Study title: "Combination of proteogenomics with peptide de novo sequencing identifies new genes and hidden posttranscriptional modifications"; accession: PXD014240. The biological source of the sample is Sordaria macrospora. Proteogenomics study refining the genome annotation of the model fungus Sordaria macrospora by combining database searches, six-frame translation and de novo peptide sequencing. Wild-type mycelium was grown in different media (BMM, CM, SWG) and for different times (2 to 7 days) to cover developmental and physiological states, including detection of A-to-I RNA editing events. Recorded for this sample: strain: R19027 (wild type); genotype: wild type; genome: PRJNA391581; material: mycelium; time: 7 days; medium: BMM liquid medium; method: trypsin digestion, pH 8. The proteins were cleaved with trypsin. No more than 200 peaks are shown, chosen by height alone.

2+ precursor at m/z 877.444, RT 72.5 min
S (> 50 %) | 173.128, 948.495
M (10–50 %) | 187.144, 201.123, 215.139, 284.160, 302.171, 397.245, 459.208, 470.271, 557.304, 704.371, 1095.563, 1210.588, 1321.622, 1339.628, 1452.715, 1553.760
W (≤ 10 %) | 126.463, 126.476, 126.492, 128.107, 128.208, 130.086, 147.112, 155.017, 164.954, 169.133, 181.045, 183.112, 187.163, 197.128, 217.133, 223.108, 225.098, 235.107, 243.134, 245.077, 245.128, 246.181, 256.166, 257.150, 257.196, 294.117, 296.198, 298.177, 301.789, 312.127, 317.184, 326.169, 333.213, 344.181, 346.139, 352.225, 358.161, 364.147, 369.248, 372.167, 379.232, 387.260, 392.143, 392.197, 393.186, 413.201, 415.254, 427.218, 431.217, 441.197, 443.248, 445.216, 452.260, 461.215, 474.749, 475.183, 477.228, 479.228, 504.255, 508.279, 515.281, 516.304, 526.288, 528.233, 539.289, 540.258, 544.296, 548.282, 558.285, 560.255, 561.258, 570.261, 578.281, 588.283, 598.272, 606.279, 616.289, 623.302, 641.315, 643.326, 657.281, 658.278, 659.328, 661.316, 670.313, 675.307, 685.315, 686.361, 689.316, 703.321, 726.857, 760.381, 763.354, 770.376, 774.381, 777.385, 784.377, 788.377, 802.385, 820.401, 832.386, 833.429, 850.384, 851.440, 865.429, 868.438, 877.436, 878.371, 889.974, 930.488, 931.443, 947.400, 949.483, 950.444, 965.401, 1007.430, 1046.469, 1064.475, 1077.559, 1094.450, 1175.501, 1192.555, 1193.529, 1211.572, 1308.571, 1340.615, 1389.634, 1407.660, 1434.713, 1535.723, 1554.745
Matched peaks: 948.495 y8 | 173.128 a2 | 1210.588 y10 | 1339.628 y11 | 1095.563 y9 | 201.123 b2 | 302.171 b3 | 187.144 internal TL-CO | 284.160 b3-H2O | 215.139 internal TL | 1553.760 y13 | 557.304 y5 | 1452.715 y12 | 459.208 internal TLED | 397.245 b4-H2O | 1321.622 y11-H2O | 470.271 y4 | 704.371 y6 | 851.440 y7 | 930.488 y8-H2O | 333.213 y3 | 877.436 p²⁺ | 358.161 internal LED | 344.181 internal TLE | 777.385 y13²⁺ | 616.289 internal PFFSH | 703.321 internal PFFSHS | 1077.559 y9-H2O | 147.112 y1 | 659.328 b6 | 243.134 internal LE | 415.254 b4 | 833.429 y7-H2O | 474.749 y8²⁺ | 526.288 b5-H2O | 670.313 y11²⁺ | 641.315 b6-H2O | 548.282 y9²⁺ | 245.077 internal ED | 726.857 y12²⁺ | 225.098 internal SH | 130.086 y1-NH3 | 452.260 y4-H2O | 197.128 internal TL-H2O | 246.181 y2 | 788.377 b7-H2O | 661.316 y11-H2O²⁺ | 387.260 a4 | 245.128 internal FP | 539.289 y5-H2O | 392.197 internal FPF | 217.133 internal FP-CO | 1434.713 y12-H2O | 326.169 internal TLE-H2O | 516.304 a5 | 686.361 y6-H2O | 544.296 b5 | 868.438 p-H2O²⁺ | 479.228 internal PFFS | 392.143 internal EDF | 372.167 internal FSH | 443.248 internal VTLE | 183.112 b2-H2O | 235.107 internal FS
Plausible peptides: {"TVTLEDFPFFSHSVK": "confident, 99%"}
Modifications: none
Chemical formula: C83H120N18O24
Calculated monoisotopic mass: 1752.8723 Da
Matched intensity: 82%
Backbone bonds with an ion: 13 of 14
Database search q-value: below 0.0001
Stretches of unproven order: T1-V2